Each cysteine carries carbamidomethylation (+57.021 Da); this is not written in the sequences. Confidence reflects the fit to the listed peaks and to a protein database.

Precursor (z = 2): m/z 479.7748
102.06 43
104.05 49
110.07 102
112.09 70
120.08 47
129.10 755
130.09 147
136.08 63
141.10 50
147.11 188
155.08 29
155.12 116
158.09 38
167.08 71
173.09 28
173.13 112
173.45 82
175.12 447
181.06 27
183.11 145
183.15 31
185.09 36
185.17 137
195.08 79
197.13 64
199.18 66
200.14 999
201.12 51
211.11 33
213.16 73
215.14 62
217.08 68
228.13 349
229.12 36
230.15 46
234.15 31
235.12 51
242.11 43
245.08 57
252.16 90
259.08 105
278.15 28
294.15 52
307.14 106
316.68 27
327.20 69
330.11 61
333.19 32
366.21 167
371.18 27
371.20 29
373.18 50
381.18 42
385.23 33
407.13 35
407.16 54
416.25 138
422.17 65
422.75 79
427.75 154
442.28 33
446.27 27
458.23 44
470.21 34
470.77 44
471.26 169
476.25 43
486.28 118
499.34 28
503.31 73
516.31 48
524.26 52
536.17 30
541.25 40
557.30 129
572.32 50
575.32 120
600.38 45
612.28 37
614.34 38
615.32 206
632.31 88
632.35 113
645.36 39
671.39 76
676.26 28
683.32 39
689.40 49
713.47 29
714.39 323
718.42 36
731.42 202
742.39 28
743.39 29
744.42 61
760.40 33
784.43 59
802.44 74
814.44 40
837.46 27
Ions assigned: 175.12 -> y1, 503.31 -> y4, 252.16 -> y4++, 632.35 -> y5, 316.68 -> y5++, 731.42 -> y6, 366.21 -> y6++, 422.75 -> y7++, 228.13 -> b2, 327.20 -> b3, 784.43 -> b7, 158.09 -> y1-NH3, 385.23 -> y3-NH3, 486.28 -> y4-NH3, 614.34 -> y5-H2O, 615.32 -> y5-NH3, 714.39 -> y6-NH3, 211.11 -> b2-NH3, 200.14 -> a2, 470.77 -> parent-H2O++, 471.26 -> parent-NH3++, 155.08 -> TA-H2O internal, 173.09 -> TA internal, 185.17 -> IV-CO internal, 201.12 -> VE-CO internal, 213.16 -> IV internal, 229.12 -> VE internal, 458.23 -> ETAR internal, 102.06 -> Imm-E, 112.09 -> Imm-R-NH3
Candidates, best first:
1) NIVETARR [0.95]
Mods: none | Molecular formula: C39H71N15O13 | Theoretical neutral mass: 957.5356 Da | Mass error: -0.6 ppm | Matched intensity: 46% | Bonds covered: 5 of 7 | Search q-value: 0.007 | Source protein: Recombination factor protein RarA (HMPREF0397_0137, D5RAA2) | Position in protein: 91-98 | Species: Fusobacterium nucleatum

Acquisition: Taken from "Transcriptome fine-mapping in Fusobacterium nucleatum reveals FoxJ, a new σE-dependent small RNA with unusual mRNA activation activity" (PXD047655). The sample was prepared from Fusobacterium nucleatum subsp. nucleatum ATCC 23726. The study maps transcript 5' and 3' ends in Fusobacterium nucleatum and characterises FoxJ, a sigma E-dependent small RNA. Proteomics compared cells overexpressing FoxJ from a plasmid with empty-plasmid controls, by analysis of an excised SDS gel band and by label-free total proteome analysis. Sample conditions: strain: ATCC 23726; material: cells; genome: NZ_CP028109.1. Proteins were proteolysed with trypsin. The spectra come from Orbitrap Fusion, and fragmentation was by HCD.